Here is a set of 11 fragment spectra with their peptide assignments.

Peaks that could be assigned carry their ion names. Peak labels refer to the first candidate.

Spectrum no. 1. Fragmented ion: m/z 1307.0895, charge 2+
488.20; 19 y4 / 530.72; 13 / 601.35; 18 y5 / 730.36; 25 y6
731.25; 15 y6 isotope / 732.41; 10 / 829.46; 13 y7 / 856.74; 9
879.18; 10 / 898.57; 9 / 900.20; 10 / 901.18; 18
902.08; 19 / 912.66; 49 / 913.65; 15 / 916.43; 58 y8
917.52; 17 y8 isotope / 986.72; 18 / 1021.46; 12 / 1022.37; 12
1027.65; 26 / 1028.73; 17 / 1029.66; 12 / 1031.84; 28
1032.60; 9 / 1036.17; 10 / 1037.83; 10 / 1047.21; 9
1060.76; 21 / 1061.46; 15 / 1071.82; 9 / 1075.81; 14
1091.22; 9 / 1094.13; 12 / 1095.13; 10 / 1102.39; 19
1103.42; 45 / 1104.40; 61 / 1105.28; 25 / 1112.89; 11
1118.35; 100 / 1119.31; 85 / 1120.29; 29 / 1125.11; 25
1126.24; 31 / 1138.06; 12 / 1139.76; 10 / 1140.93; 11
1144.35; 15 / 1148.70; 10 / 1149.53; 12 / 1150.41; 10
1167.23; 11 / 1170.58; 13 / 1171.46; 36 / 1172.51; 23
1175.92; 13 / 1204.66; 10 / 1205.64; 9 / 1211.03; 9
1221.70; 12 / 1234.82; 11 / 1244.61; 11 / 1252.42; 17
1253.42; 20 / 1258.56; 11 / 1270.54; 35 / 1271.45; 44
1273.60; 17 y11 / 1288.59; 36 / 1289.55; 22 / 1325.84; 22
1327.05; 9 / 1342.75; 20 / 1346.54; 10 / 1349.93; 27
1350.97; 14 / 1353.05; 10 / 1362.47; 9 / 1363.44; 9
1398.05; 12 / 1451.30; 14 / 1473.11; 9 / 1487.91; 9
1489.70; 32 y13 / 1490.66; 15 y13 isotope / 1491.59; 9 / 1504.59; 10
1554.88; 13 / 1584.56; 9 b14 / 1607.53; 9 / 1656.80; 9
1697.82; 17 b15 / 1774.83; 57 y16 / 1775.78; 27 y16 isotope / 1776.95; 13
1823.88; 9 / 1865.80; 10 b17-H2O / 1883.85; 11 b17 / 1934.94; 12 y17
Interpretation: YVLTSDC[+57.0215]PGMSEEDISVEISPER
Match confidence: 99%

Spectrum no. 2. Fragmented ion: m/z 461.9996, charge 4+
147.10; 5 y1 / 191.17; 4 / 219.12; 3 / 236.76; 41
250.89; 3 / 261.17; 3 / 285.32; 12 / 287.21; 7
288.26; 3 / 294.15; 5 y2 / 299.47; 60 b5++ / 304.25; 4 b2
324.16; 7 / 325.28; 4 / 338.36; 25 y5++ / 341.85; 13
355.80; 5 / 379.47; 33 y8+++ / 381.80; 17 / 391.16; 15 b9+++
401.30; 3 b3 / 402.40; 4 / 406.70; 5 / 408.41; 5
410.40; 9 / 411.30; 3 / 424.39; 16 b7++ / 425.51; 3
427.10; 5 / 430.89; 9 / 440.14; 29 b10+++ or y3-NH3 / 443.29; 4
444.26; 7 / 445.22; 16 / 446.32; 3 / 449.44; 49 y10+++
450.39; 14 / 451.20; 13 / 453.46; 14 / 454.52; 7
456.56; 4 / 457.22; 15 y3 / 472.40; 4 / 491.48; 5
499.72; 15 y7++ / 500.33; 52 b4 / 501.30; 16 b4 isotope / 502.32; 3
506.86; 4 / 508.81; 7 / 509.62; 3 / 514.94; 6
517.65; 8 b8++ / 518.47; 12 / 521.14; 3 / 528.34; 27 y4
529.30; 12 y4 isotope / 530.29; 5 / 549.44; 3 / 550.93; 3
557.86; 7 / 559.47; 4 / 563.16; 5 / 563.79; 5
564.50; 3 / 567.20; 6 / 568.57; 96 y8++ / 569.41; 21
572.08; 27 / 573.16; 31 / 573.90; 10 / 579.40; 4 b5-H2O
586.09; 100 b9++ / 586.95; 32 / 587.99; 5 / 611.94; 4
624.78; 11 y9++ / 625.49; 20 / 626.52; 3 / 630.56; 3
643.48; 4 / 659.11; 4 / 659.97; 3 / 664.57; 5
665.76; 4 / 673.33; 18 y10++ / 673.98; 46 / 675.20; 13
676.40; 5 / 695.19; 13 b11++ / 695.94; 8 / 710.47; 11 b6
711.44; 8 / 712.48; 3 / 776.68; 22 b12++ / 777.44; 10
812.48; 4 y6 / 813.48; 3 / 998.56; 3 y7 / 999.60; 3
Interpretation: FRPVPLHWHFAYFK
Match confidence: 99%

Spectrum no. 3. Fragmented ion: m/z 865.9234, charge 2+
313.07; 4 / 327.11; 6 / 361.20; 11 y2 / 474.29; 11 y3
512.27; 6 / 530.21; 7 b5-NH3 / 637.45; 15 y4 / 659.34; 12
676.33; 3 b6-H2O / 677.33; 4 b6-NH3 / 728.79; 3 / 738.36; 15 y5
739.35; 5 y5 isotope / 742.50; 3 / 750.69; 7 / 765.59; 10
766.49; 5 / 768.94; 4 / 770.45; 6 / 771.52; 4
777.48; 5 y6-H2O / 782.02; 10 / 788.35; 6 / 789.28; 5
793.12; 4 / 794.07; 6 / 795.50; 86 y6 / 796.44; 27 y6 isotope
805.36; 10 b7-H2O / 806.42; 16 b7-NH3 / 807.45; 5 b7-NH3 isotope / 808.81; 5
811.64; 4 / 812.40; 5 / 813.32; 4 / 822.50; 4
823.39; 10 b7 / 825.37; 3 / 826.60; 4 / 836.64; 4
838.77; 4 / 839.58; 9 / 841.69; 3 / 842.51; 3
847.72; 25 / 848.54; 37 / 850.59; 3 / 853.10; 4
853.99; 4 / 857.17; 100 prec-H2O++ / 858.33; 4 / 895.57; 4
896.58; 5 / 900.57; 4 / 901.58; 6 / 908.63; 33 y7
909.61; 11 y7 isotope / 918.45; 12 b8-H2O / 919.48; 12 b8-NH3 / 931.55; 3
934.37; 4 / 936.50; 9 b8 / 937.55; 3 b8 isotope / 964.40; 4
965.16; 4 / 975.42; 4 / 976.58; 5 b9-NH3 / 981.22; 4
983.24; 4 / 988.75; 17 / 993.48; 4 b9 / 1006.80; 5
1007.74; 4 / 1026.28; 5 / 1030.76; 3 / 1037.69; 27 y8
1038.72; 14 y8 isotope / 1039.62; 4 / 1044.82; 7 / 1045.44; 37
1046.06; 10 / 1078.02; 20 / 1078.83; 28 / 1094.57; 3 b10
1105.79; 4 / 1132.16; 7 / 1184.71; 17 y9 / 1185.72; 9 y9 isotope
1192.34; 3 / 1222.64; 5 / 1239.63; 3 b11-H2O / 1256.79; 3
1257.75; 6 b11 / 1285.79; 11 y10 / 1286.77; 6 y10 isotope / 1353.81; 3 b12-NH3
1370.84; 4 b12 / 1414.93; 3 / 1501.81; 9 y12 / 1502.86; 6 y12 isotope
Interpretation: QTSETFEIGTYLWR
Match confidence: 99%

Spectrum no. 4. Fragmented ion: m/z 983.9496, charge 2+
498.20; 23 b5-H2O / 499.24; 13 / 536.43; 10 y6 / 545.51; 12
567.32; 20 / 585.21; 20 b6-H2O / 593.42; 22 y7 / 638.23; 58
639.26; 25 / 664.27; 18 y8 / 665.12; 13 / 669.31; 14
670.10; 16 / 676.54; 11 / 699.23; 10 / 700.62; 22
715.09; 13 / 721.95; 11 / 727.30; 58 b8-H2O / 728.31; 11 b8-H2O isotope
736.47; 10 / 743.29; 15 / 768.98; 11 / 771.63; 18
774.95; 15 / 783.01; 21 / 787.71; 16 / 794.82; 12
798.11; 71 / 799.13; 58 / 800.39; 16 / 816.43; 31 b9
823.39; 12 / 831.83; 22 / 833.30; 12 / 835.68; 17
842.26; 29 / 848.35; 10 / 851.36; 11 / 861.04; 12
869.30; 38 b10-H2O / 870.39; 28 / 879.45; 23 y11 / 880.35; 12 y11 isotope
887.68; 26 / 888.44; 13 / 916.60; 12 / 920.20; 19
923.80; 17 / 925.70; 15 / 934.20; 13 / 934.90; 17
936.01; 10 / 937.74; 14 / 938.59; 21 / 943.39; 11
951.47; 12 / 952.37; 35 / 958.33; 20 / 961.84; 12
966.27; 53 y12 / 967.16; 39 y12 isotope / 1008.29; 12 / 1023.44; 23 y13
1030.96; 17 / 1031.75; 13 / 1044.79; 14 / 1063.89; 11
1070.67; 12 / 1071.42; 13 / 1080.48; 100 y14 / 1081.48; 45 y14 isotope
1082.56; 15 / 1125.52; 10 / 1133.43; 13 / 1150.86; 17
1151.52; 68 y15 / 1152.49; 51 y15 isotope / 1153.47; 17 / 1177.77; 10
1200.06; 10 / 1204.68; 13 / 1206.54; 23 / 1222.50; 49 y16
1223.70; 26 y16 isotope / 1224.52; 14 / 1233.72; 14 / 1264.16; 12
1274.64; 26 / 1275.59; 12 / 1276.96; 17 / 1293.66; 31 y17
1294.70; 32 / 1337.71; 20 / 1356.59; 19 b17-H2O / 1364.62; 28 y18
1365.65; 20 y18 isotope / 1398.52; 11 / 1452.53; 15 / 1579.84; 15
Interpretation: EPAM[+15.9949]ASAAAAGGSGSAAGFGGAGK
Match confidence: 99%

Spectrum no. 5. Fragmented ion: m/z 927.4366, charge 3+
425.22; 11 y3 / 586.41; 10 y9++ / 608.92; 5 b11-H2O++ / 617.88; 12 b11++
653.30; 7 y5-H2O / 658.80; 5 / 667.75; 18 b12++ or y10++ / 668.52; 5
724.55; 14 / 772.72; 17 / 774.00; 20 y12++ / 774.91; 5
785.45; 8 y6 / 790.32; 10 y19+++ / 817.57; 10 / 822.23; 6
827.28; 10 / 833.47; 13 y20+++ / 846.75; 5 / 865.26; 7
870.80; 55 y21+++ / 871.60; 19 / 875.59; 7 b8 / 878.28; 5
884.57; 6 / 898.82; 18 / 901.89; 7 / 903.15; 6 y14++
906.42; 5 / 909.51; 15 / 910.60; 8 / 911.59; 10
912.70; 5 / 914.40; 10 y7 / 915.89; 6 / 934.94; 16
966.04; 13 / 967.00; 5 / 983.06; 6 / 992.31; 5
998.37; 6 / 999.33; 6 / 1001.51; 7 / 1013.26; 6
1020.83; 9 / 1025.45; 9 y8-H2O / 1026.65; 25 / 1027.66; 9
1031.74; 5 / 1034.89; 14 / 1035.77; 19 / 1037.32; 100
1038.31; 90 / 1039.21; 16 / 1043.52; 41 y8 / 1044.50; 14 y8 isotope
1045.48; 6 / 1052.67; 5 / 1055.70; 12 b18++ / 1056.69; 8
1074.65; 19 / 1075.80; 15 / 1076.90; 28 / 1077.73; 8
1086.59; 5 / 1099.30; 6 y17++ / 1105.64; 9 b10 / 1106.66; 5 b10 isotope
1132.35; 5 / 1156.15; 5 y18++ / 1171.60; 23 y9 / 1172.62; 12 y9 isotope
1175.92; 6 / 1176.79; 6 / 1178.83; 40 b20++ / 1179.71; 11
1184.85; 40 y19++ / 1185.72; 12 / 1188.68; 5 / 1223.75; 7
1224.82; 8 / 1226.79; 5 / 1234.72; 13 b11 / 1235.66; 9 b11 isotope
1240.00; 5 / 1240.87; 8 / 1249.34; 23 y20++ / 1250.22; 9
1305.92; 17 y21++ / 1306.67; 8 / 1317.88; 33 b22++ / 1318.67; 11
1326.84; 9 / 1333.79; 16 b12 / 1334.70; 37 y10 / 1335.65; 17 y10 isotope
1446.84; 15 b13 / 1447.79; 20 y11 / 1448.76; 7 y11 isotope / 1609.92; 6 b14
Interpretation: GILEGNKYTEEVIYKEENMDYDK
Match confidence: 99%

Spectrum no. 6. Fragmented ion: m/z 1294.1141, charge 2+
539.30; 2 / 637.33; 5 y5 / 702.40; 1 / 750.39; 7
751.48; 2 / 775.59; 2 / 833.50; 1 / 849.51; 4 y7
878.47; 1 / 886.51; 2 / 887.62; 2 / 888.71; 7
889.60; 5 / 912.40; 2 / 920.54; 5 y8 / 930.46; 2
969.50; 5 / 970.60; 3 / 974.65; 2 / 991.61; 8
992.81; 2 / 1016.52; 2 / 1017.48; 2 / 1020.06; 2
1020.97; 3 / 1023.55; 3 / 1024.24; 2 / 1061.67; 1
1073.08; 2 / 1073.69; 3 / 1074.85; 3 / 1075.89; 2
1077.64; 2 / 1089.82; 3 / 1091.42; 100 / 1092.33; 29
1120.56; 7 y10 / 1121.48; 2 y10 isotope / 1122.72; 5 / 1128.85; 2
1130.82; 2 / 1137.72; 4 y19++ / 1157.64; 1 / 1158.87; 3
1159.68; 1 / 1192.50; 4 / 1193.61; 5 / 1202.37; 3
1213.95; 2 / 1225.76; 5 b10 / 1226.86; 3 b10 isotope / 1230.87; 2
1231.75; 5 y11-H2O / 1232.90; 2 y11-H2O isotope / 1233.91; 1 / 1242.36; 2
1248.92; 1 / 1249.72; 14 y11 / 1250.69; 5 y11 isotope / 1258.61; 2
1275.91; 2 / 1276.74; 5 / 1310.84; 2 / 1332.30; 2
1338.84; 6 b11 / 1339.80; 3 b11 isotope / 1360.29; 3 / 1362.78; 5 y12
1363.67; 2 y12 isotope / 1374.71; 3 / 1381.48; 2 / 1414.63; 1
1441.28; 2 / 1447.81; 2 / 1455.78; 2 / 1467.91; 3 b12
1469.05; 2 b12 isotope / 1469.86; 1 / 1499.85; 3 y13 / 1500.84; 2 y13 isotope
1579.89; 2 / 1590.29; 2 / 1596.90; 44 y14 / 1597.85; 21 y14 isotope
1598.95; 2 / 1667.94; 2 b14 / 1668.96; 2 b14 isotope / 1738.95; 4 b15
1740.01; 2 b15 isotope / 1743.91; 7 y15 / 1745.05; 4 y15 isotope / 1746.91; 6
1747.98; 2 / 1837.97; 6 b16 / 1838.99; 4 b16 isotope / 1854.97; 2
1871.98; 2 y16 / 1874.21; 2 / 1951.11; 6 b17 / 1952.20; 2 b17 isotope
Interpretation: AIEELC[+57.0215]QFPHIEEAAVLSTC[+57.0215]NR
Match confidence: 99%

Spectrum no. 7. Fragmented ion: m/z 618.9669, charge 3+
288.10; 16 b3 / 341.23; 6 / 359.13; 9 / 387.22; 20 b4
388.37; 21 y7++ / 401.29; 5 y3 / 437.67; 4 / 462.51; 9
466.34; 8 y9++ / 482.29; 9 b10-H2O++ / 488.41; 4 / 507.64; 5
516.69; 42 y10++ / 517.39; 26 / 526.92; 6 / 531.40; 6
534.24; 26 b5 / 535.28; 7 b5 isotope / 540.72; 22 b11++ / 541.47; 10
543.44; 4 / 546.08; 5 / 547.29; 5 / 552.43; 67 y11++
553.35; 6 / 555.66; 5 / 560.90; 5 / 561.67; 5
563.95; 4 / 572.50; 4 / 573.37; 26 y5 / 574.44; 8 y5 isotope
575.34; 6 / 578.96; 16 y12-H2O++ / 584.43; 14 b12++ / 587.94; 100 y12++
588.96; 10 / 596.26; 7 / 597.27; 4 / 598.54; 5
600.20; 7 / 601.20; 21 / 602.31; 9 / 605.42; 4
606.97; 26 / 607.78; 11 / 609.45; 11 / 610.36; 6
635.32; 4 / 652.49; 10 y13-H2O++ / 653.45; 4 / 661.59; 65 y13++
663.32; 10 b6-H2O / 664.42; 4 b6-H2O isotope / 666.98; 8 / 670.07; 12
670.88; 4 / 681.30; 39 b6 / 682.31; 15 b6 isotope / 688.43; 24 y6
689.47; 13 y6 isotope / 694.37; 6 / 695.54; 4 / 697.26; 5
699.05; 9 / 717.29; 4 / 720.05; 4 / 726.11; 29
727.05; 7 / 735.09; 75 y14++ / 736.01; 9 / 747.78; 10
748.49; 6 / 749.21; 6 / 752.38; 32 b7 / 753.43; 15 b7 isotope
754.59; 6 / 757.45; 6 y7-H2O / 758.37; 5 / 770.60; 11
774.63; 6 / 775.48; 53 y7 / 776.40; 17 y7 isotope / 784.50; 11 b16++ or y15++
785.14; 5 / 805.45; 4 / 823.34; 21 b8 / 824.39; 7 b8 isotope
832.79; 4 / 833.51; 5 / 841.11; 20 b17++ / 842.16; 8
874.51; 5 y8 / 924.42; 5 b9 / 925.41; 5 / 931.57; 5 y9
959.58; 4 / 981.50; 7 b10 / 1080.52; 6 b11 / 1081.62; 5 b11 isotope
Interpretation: GDDVFFAATGVSDGDLLR
Match confidence: 99%

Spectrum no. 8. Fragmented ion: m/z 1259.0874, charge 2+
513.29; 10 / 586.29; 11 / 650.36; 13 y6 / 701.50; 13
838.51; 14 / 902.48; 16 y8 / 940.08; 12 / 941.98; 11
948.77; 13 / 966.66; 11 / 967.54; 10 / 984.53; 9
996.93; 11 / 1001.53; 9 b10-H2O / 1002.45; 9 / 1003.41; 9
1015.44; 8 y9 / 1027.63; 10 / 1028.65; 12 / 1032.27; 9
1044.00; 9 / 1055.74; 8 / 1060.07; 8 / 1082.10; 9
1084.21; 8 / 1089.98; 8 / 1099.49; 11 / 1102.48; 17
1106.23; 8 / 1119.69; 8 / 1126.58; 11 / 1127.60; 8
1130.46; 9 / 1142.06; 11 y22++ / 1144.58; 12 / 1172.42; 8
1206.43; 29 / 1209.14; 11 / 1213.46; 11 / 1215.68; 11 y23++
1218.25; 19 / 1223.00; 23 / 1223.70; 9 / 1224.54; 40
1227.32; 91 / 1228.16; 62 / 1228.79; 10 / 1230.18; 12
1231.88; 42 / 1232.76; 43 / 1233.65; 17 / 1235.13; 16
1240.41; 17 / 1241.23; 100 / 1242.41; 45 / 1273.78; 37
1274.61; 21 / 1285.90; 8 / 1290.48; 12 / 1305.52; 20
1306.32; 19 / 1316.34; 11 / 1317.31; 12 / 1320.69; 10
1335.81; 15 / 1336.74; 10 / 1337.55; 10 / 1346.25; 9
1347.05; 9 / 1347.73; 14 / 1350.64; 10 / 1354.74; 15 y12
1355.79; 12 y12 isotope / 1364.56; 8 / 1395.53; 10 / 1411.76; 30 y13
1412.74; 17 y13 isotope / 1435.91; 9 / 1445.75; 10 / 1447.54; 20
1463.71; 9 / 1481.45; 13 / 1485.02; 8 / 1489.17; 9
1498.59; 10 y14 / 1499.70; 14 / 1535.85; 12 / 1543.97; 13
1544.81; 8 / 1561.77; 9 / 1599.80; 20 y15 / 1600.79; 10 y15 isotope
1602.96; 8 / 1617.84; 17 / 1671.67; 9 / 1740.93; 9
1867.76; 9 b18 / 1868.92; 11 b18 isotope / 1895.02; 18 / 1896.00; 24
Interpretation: SFSGFASYATSGPELLHDSLAM[+15.9949]GR
Match confidence: 85%

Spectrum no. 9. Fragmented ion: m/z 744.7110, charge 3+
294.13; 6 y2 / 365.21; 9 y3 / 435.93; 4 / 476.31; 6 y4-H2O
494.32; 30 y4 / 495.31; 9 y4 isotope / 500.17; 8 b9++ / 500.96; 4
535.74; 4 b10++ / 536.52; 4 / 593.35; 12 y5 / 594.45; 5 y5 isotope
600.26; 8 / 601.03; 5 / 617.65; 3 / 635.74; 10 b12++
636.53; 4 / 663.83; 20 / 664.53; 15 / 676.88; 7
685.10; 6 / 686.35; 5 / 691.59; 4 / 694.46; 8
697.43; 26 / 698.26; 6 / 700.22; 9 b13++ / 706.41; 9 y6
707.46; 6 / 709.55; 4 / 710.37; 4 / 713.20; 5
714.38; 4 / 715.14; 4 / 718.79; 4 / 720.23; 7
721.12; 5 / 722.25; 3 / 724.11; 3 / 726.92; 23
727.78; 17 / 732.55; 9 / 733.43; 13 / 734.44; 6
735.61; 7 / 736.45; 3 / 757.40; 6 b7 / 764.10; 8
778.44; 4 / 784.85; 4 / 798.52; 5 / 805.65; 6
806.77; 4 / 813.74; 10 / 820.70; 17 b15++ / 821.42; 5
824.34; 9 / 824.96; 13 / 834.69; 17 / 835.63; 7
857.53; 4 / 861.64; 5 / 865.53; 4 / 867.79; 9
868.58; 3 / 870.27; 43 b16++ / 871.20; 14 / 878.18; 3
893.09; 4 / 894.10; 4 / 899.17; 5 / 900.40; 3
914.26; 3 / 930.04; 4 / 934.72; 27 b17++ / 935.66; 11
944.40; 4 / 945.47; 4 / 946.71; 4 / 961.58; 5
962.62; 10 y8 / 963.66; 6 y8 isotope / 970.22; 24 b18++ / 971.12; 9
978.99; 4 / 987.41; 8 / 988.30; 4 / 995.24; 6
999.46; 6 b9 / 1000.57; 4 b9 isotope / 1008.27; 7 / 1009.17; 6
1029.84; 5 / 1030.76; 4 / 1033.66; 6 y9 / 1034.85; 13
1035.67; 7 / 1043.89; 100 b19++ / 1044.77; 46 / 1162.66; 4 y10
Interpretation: REEEAAALEAEAQQLVEAFK
Match confidence: 99%

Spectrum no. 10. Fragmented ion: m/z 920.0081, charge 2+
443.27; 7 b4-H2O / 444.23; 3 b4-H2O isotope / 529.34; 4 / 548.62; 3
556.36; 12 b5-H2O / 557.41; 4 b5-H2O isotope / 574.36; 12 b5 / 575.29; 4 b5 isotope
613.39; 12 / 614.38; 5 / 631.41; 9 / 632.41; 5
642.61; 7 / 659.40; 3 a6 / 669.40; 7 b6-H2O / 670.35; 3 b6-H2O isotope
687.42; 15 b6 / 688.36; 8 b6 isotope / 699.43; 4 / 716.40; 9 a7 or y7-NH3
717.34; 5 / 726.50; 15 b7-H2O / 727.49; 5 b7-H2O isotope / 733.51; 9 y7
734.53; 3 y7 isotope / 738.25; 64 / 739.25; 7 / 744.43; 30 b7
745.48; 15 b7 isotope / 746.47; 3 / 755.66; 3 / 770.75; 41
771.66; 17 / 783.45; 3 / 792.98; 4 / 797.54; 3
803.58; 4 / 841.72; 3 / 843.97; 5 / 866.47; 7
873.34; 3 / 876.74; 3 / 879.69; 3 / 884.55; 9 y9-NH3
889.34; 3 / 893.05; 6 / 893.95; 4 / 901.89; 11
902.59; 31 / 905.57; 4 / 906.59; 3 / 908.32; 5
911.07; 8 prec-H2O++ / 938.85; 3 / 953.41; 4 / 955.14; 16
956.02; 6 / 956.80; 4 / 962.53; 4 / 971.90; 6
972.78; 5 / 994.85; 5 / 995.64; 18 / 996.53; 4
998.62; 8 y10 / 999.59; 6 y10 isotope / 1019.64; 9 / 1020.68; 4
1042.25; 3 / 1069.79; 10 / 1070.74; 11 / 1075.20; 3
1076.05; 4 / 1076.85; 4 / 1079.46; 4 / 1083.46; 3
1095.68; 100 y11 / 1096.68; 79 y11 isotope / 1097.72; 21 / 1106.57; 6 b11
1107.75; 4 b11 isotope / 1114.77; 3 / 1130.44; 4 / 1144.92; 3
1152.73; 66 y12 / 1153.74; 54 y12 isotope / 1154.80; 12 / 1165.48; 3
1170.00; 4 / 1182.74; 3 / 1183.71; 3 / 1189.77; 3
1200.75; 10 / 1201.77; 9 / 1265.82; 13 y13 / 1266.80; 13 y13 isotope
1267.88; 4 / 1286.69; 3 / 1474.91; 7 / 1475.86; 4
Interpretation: ISEMLLGPPPAPISFAAK
Match confidence: 90%

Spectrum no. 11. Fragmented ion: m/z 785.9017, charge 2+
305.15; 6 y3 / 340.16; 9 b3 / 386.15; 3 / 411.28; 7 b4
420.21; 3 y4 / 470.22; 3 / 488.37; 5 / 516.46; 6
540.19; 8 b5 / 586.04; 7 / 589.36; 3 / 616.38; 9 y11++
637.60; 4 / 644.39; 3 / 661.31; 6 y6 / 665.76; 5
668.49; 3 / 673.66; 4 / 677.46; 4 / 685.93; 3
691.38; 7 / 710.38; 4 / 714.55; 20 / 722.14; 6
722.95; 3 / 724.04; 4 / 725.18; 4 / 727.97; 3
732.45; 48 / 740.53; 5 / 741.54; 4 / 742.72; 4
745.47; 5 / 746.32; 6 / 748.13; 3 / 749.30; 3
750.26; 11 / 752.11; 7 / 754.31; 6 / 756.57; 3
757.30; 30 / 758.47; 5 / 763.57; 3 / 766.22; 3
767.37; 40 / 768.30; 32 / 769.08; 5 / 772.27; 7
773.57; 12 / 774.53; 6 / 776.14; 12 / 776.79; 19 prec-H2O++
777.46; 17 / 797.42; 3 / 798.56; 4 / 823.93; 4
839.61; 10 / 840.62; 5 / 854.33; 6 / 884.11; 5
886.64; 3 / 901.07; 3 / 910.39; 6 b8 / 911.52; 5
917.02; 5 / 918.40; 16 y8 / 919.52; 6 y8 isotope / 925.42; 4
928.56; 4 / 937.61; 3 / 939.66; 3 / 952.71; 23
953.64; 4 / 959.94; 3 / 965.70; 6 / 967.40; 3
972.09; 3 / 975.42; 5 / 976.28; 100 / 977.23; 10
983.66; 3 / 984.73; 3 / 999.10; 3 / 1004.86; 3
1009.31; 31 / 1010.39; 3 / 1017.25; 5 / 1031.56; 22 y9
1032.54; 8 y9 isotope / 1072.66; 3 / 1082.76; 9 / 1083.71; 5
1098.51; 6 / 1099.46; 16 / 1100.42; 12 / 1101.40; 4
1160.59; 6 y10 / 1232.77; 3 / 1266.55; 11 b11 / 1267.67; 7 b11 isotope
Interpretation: [-17.0265]-QEVAELKEQLDSAK
Match confidence: 99%

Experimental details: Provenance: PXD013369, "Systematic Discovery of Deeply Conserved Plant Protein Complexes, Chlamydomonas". The specimen is from Chlamydomonas reinhardtii. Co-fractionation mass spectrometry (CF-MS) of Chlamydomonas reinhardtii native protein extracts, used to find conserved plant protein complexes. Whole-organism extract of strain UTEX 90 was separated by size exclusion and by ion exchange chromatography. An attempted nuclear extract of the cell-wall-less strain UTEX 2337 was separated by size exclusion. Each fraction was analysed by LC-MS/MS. The protease here was trypsin. MS2 resolution: low (0.5 m/z tolerance).